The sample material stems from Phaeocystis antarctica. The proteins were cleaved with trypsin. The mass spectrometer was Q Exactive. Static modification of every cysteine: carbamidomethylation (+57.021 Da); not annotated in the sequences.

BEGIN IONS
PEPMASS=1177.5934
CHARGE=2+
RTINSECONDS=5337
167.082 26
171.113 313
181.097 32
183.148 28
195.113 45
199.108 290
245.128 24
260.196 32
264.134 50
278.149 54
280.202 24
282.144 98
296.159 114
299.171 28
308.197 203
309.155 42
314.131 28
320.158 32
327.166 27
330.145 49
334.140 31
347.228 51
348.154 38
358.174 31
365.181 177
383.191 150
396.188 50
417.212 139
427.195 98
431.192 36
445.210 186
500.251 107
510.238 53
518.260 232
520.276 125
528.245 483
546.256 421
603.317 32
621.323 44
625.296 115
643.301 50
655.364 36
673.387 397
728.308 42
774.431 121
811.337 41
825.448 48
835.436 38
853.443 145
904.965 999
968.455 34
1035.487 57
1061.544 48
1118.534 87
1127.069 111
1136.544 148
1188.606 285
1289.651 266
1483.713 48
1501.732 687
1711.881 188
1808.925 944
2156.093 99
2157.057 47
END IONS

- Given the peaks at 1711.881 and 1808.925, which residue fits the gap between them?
  gap=97.044; residue=proline (P); residue mass=97.053

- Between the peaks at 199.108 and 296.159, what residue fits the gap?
  The spacing comes out at 97.051. That corresponds to proline (P), residue mass 97.053.

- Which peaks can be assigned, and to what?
  260.196 = y2, 347.228 = y3, 673.387 = y6, 774.431 = y7, 1188.606 = y10, 1289.651 = y11, 1501.732 = y13, 1711.881 = y15, 1808.925 = y16, 904.965 = y16^2+, 1127.069 = y20^2+, 199.108 = b2, 296.159 = b3, 383.191 = b4, 546.256 = b5, 643.301 = b6, 853.443 = b8, 1483.713 = y13-H2O, 181.097 = b2-H2O, 278.149 = b3-H2O, 365.181 = b4-H2O, 528.245 = b5-H2O, 625.296 = b6-H2O, 835.436 = b8-H2O, 171.113 = a2, 518.260 = a5, 825.448 = a8, 195.113 = internal-PP, 264.134 = internal-PPS-H2O, 282.144 = internal-PPS, 308.197 = internal-PPI, 309.155 = internal-PTQ-H2O, 327.166 = internal-PTQ, 330.145 = internal-MTP, 348.154 = internal-PSY, 358.174 = internal-YPP, 431.192 = internal-MTPT, 445.210 = internal-PPSY, 520.276 = internal-PPIPD, 621.323 = internal-PPIPDT, 728.308 = internal-PDTPWM

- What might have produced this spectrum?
  TPPSYPPIPDTPWMTPTQSLK
Estimated confidence: 99%

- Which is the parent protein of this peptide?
  Ubiquitin-like domain-containing protein (PANT1444_LOCUS358, A0A7S0H5B8), residues 86 to 106.

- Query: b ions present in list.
  b2, b3, b4, b5, b6 and b8.